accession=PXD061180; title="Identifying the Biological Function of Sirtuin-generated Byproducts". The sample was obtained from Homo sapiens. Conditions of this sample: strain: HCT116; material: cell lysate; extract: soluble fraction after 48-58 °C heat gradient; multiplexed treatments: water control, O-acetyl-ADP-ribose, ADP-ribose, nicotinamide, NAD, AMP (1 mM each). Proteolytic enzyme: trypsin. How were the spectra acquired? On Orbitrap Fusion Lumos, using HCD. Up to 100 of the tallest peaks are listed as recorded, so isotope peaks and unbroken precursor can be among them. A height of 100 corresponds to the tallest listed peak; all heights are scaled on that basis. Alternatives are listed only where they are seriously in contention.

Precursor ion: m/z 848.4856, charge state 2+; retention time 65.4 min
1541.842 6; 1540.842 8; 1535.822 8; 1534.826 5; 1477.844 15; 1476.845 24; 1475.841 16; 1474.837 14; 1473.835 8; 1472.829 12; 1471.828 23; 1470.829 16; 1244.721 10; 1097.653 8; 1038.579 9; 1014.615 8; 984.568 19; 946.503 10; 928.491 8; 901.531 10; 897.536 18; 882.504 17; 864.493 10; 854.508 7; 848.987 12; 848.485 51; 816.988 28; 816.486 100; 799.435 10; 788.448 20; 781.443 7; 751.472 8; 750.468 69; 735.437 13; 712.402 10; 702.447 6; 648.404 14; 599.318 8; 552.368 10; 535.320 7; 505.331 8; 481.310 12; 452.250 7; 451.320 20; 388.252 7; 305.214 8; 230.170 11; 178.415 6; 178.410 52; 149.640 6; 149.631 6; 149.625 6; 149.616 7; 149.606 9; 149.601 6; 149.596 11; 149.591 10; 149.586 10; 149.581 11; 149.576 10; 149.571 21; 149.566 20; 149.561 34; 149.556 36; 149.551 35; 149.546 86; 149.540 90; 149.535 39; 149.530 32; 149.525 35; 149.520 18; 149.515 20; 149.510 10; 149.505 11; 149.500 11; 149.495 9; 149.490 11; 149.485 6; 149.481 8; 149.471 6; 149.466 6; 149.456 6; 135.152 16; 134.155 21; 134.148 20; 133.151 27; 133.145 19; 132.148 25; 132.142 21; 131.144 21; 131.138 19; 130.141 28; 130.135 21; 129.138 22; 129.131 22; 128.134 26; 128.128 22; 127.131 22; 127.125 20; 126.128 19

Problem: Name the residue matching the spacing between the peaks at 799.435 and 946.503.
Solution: Observed 147.068, residue mass 147.068, matched to phenylalanine (F).

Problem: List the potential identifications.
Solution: (+304.21)-M(+15.99)FLSFPTTK(+304.21) (prob. 0.99)

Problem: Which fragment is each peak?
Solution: y_1 451.32, y_2 552.37, y_4 750.47, y_5 897.54, y_6 984.57, y_7 1097.65, y_8 1244.72, b_1 452.25, b_2 599.32, b_3 712.40, b_4 799.44, b_5 946.50, b_2-CH4SO 535.32, b_3-CH4SO 648.40, b_4-CH4SO 735.44, b_5-CH4SO 882.50, b_5-H2O 928.49, prec-CH4SO(2+) 816.49, prec(2+) 848.49, intact tag 305.21, reporter 126.13, reporter 127.13, reporter 127.13, reporter 128.13, reporter 128.13, reporter 129.13, reporter 129.14, reporter 130.14, reporter 130.14, reporter 131.14, reporter 131.14, reporter 132.14, reporter 132.15, reporter 133.15, reporter 133.15, reporter 134.15, reporter 134.16, reporter 135.15, y_4 13C 751.47, prec-CH4SO(2+) 13C 816.99, prec(2+) 13C 848.99